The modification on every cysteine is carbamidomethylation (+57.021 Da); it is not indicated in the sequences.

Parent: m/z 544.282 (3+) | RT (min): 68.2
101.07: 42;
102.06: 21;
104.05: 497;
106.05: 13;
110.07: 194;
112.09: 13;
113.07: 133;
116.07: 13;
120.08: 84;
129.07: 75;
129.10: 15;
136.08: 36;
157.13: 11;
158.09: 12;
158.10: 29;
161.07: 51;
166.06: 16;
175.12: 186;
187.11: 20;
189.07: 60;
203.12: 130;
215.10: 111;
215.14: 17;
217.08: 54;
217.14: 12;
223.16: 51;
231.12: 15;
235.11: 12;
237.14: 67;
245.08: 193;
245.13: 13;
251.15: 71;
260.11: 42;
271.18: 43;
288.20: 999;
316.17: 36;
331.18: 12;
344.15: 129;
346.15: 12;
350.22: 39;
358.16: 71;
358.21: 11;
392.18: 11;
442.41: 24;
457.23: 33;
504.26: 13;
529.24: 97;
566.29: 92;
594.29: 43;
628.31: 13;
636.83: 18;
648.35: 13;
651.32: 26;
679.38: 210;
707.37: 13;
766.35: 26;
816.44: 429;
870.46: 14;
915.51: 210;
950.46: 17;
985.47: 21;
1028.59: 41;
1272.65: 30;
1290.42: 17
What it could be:
#1 AGMVDEIVHLYDIR | 99%
Modifications: none; Molecular formula: C72H115N19O22S; Residues the ladder does not order: A1-G2, D5-E6, Y11-D12
Ions assigned: a2+ (101.07) | immonium E (102.06) | immonium M (104.05) | immonium H (110.07) | immonium R-NH3 (112.09) | b2+ (129.07) | immonium Y (136.08) | y1-NH3+ (158.09) | int. GM-CO (161.07) | y1+ (175.12) | int. VD-CO (187.11) | int. GM (189.07) | int. MV-CO (203.12) | int. VD (215.10) | int. DE-CO (217.08) | int. HL-CO (223.16) | int. MV (231.12) | int. VH (237.14) | int. DE (245.08) | int. HL (251.15) | b3+ (260.11) | y2-NH3+ (271.18) | y2+ (288.20) | y5-H2O++ (331.18) | int. VDE (344.15) | int. MVD (346.15) | int. IVH (350.22) | int. DEI (358.16) | int. LYD (392.18) | int. VDEI (457.23) | int. HLYD (529.24) | y4+ (566.29) | y10-NH3++ (628.31) | y10++ (636.83) | y5+ (679.38) | y6+ (816.44) | y7+ (915.51) | y8+ (1028.59) | y10+ (1272.65)

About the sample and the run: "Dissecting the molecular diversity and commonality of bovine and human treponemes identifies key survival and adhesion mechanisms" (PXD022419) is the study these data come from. Sample details: material: cell pellet. The protein sample was treated with trypsin for digestion. The instrument used was Q Exactive.